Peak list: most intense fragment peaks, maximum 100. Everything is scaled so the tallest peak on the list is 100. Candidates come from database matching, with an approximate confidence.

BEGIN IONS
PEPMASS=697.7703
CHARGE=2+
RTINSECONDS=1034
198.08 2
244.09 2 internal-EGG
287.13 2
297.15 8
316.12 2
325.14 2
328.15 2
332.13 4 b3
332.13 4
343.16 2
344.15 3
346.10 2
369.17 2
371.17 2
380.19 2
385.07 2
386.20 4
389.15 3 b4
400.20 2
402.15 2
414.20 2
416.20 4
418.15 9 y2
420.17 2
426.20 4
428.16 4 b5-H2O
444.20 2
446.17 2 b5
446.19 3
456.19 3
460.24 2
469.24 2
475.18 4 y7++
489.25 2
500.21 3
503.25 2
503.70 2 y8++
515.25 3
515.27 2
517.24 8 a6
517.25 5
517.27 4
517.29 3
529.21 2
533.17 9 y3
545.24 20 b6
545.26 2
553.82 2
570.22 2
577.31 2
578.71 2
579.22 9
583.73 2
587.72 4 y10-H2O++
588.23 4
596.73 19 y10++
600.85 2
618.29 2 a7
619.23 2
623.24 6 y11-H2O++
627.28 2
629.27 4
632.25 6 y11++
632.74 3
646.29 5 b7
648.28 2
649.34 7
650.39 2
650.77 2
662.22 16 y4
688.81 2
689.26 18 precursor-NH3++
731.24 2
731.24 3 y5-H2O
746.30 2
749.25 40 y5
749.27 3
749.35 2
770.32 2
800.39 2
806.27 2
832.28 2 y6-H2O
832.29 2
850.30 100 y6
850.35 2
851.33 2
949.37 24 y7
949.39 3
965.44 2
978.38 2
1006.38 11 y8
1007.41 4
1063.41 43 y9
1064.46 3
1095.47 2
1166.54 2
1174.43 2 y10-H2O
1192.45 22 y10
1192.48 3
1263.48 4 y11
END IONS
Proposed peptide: MAEGGVTSEDY[Phospho]R - 99%
Modified residues: phosphorylation on Y11 | Calculated monoisotopic mass: 1393.5221 Da | Mass error: +2.8 ppm | Backbone bonds with an ion: 10 of 11 | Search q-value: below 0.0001 | Protein match: Ataxin-3 (ATXN3, P54252)

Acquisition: This sample is of Homo sapiens origin. Recorded for this sample: strain: HEK293T; material: cell lysate; extract: TiO2 phosphopeptide enrichment. enzyme=trypsin.